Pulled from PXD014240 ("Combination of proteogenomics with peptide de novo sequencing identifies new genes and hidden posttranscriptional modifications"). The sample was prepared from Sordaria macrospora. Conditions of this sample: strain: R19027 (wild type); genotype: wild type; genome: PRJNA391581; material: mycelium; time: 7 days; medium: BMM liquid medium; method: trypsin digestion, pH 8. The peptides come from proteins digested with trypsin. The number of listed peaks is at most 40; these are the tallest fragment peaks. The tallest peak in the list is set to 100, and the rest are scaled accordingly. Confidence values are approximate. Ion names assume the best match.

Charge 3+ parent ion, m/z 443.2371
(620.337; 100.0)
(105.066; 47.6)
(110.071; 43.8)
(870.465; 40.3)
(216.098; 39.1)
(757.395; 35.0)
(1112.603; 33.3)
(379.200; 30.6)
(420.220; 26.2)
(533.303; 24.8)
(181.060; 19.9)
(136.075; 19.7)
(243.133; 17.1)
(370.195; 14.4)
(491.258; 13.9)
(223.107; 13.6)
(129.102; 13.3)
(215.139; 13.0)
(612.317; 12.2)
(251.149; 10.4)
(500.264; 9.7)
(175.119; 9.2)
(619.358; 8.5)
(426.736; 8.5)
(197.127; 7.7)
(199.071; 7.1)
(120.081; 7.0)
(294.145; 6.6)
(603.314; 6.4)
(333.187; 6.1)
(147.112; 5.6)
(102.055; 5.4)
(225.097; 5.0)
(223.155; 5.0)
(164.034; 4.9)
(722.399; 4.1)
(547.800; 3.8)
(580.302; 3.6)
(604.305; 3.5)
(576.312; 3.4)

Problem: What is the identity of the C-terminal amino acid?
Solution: That is arginine (R).

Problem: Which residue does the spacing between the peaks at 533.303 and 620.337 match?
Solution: The two peaks differ by 87.034; this matches serine (S), residue mass 87.032.

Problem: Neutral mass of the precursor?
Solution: First m/z − 1.00728, then × 3: 1326.689 Da.

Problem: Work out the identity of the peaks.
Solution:
175.119 y1+
333.187 y3+
420.220 y4+
533.303 y5+
620.337 y6+
757.395 y7+
379.200 y7++
500.264 y9++
1112.603 y10+
216.098 b2+
603.314 y6-NH3+
370.195 y7-H2O++
426.736 y8-H2O++
491.258 y9-H2O++
547.800 y10-H2O++
612.317 y11-NH3++
199.071 b2-NH3+
215.139 int. LE-CO
223.155 int. LH-CO
225.097 int. HS
243.133 int. LE
251.149 int. LH
102.055 imm(E)
110.071 imm(H)

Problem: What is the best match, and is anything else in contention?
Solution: SQLELHSLSTGR
Est. probability: 0.99

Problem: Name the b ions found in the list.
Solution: b2.

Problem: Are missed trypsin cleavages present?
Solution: No site was missed.

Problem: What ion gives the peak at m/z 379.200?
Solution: The peak at m/z 379.200 belongs to y7++, i.e. the last 7 residues (HSLSTGR), charge 2+.

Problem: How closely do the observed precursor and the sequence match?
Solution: Theoretical m/z = 443.2370, thus error = +0.2 ppm.